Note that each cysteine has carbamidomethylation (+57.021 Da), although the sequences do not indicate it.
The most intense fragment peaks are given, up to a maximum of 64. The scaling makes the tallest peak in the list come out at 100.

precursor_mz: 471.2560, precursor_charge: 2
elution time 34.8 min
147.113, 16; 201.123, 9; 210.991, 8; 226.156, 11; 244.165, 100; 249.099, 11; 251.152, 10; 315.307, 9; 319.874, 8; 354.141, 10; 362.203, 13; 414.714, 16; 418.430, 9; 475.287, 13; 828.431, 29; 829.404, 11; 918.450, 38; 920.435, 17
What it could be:
#1 LSEHLSQK (prob. 99%)
Modifications: none | Chemical formula: C40H68N12O14 | Precursor mass error: -0.4 ppm | Cleavages seen: 5 of 7 | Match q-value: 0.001 | Protein's organism: Bdellovibrio bacteriovorus | Neutral mass: 940.497 Da | Stretches of unproven order: E3-H4, S6-Q7
Labelled peaks: 414.714 -> y7 2+, 147.113 -> y1, 362.203 -> y3, 475.287 -> y4, 354.141 -> int. SEH, 201.123 -> b2

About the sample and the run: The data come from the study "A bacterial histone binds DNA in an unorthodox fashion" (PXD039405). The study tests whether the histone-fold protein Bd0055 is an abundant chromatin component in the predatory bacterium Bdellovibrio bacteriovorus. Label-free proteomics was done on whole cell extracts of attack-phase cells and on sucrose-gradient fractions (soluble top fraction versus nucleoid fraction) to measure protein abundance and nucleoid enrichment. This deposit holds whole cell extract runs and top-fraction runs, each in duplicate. The sample: organism: Bdellovibrio bacteriovorus; material: cells; extract: whole cell extract; method: Q Exactive, HCD, 120 min gradient. The digesting enzyme was trypsin. The fragments were produced by HCD.